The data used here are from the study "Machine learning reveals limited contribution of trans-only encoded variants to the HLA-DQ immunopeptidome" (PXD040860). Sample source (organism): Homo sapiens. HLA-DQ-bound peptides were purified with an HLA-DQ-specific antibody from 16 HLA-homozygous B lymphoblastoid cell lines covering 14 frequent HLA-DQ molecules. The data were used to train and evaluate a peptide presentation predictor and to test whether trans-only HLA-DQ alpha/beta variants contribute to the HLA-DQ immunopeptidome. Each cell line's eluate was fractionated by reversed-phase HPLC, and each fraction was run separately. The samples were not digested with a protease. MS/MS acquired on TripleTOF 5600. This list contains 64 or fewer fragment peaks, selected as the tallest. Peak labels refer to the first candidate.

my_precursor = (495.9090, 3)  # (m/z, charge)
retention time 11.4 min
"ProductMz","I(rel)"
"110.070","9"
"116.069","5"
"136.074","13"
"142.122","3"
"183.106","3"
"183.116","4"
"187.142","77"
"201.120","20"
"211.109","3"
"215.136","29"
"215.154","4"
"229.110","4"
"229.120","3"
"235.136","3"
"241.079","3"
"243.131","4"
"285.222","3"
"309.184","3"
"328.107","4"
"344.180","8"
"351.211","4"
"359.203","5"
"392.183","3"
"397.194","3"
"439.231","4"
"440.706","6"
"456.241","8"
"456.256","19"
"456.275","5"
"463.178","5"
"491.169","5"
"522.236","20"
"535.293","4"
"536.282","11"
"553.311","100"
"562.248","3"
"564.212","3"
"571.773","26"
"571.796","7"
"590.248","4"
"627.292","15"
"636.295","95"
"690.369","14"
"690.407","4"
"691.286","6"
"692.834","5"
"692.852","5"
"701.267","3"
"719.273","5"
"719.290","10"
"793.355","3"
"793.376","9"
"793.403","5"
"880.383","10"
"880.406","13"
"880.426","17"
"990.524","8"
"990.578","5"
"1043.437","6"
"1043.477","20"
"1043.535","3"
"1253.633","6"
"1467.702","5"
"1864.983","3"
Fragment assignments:
116.069  y1 +P
359.203  y3 +RS
456.256  y4 +P
553.311  y5 +P
690.369  y6 +H
793.376  y7 +C
397.194  y7++
880.406  y8 +S
440.706  y8++
1043.477  y9 +Y
522.236  y9++
571.773  y10++ +V
636.295  y11++ +E
692.834  y12++ +L
215.136  b2 +TL
344.180  b3 +E
439.231  y4-NH3
535.293  y5-H2O
536.282  y5-NH3
627.292  y11-H2O++
187.142  a2
201.120  EV-CO internal
211.109  EV-H2O internal
229.120  EV internal
241.079  CH internal
243.131  LE internal
328.107  SCH internal
351.211  PPR internal
392.183  EVY internal
491.169  YSCH internal
110.070  imm(H)
136.074  imm(Y)
Peptide: TLEVYSCHPPRSP - very strong, 99%
Modifications: none
Formula: C65H100N18O20S
Theoretical neutral mass: 1484.7082 Da
Bond coverage: 11 of 12
Taxon: Homo sapiens
Observed mass: 1484.705 Da